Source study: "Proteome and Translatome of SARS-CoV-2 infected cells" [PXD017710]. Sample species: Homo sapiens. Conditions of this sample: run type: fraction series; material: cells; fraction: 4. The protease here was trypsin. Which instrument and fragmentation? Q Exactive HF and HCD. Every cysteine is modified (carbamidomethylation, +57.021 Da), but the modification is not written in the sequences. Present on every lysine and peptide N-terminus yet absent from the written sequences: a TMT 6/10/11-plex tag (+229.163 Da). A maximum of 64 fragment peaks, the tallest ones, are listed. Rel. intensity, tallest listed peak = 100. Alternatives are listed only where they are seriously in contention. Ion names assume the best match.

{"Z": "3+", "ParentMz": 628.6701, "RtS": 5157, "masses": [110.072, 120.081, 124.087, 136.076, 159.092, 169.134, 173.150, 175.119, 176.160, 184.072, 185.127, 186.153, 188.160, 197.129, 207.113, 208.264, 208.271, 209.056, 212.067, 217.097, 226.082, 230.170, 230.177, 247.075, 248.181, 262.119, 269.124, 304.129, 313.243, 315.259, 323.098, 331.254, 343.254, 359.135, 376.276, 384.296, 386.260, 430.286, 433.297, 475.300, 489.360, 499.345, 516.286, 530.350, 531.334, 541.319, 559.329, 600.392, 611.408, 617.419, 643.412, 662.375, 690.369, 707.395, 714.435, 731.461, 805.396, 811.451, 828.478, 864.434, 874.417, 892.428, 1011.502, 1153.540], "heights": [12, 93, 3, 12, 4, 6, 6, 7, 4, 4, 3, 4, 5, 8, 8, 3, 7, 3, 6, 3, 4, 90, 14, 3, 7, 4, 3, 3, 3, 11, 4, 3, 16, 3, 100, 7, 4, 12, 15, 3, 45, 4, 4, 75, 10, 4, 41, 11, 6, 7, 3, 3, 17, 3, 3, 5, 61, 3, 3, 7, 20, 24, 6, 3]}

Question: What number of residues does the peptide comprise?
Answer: Residue count: 12.

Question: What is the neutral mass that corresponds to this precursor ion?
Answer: From (m/z − 1.00728) × 3 we get 1882.988 Da.

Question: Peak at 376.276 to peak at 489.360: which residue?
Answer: Observed 113.084, residue mass 113.084, matched to leucine or isoleucine (L/I).

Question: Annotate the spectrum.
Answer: {"y1": 376.276, "F immonium": 120.081, "cleaved tag": 230.170, "b5": 805.396, "y2": 489.360, "b3": 559.329, "b6": 892.428, "b6-H2O": 874.417, "b4": 690.369, "b1": 343.254, "b2": 430.286, "y3-NH3": 600.392, "a1": 315.259, "a3": 531.334, "y3": 617.419, "a6": 864.434, "y4": 731.461, "b3-H2O": 541.319, "internal-FN": 262.119, "y5-NH3": 828.478, "a4": 662.375, "y4-NH3": 714.435, "b8": 1153.540, "internal-MD": 247.075}

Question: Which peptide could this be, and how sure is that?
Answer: LSEMDSFNNQLK
Est. probability: 0.99
Runners-up: nothing close

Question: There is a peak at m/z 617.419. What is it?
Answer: The ion y3 gives the peak at m/z 617.419; it corresponds to the last 3 residues (QLK), charge 1+.

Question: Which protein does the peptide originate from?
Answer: Intersectin-2 (ITSN2, Q9NZM3), residues 610 to 621.